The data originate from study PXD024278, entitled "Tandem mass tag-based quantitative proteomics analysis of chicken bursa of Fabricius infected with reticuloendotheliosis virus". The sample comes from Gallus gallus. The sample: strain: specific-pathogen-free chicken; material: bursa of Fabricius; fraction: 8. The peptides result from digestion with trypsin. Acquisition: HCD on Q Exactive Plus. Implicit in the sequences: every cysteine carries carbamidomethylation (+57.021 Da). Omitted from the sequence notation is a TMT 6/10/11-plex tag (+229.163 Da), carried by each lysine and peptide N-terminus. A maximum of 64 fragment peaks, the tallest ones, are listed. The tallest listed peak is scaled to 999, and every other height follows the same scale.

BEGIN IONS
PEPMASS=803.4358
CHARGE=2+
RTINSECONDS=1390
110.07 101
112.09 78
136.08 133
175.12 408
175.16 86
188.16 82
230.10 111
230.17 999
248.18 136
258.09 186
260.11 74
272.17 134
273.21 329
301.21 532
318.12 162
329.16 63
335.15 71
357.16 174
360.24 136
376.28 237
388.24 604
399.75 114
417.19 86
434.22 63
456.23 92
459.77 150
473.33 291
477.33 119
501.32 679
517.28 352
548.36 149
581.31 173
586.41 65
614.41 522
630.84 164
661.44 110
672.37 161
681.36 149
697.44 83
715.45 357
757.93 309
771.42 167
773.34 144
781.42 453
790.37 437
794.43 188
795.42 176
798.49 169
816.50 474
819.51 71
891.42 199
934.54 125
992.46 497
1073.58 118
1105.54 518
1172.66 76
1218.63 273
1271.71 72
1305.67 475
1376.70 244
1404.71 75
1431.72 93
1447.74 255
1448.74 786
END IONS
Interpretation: ASIITTPCVVCR (very strong)
Calculated mass: 1604.8581 Da | Backbone bonds with an ion: 10 of 11 | Protein match: DnaJ homolog subfamily A member 3, mitochondrial (DNAJA3, A0A8V0YYQ0) | Position in protein: 270-281 | Taxon: Gallus gallus
Peaks accounted for: whole tag = 230.17, b3 = 501.32, b2 = 388.24, b1 = 301.21, b4 = 614.41, y9 = 1105.54, y8 = 992.46, y11 = 1305.67, b6 = 816.50, y6 = 790.37, y1 = 175.12, b5 = 715.45, a1 = 273.21, a3 = 473.33, y10 = 1218.63, y7 = 891.42, parent-18^2 = 794.43, internal PC = 258.09, internal PCV = 357.16, b6-18 = 798.49, y2-17 = 318.12, y6-17 = 773.34, a2 = 360.24, b8 = 1073.58, internal PC-28 = 230.10, internal PCVV = 456.23, y3-17 = 417.19, b5-18 = 697.44, imm R-17 = 112.09, b9 = 1172.66, internal CV = 260.11, b10 = 1271.71, y2 = 335.15, a4 = 586.41, y3 = 434.22